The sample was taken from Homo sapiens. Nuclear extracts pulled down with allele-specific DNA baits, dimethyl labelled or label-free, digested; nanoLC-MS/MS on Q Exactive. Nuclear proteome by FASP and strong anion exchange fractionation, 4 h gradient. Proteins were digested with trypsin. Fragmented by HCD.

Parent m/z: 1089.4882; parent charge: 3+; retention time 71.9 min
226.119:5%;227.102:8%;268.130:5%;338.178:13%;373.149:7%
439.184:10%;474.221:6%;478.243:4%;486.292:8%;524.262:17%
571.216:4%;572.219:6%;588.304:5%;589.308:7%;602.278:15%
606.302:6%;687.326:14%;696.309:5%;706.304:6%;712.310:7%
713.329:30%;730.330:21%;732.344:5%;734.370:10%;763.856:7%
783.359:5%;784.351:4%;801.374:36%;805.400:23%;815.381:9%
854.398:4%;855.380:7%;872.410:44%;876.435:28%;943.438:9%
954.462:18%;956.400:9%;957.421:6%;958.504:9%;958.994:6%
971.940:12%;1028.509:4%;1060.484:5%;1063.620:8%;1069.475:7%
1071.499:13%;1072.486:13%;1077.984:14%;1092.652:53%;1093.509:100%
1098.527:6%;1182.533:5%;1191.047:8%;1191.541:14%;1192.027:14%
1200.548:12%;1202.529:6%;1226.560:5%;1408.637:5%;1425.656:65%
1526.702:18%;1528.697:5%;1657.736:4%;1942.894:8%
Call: [+42.0106]-STEQQQAAPEPDPSTMTPQEQQQYWYR, probability 0.99
PTMs: acetylation on the N-terminus; Calculated mass: 3265.4258 Da; Explained intensity: 35%; Bond coverage: 14 of 26; Protein match: YLP motif-containing protein 1 (YLPM1, P49750); Neutral mass: 3265.443 Da; Residues the ladder does not order: S1-A7, P9-E10, P11-D12, P13-T15, P18-Q19, Y26-R27
Peak identities:
226.119:5% "unknown";227.102:8% "unknown";268.130:5% "unknown";338.178:13% "y2";373.149:7% "unknown"
439.184:10% "PEPD internal";474.221:6% "unknown";478.243:4% "unknown";486.292:8% "unknown";524.262:17% "y3"
571.216:4% "unknown";572.219:6% "unknown";588.304:5% "unknown";589.308:7% "unknown";602.278:15% "unknown"
606.302:6% "unknown";687.326:14% "y4";696.309:5% "unknown";706.304:6% "unknown";712.310:7% "unknown"
713.329:30% "y10++";730.330:21% "unknown";732.344:5% "unknown";734.370:10% "unknown";763.856:7% "y11++"
783.359:5% "unknown";784.351:4% "unknown";801.374:36% "unknown";805.400:23% "unknown";815.381:9% "y5"
854.398:4% "unknown";855.380:7% "unknown";872.410:44% "unknown";876.435:28% "unknown";943.438:9% "y6"
954.462:18% "unknown";956.400:9% "unknown";957.421:6% "unknown";958.504:9% "unknown";958.994:6% "unknown"
971.940:12% "y15++";1028.509:4% "unknown";1060.484:5% "unknown";1063.620:8% "unknown";1069.475:7% "y17-NH3++"
1071.499:13% "y7";1072.486:13% "unknown";1077.984:14% "y17++";1092.652:53% "unknown";1093.509:100% "unknown"
1098.527:6% "unknown";1182.533:5% "y8-H2O";1191.047:8% "y19++";1191.541:14% "b11-H2O";1192.027:14% "unknown"
1200.548:12% "y8";1202.529:6% "unknown";1226.560:5% "y20++";1408.637:5% "y10-NH3";1425.656:65% "y10"
1526.702:18% "y11";1528.697:5% "unknown";1657.736:4% "y12";1942.894:8% "y15"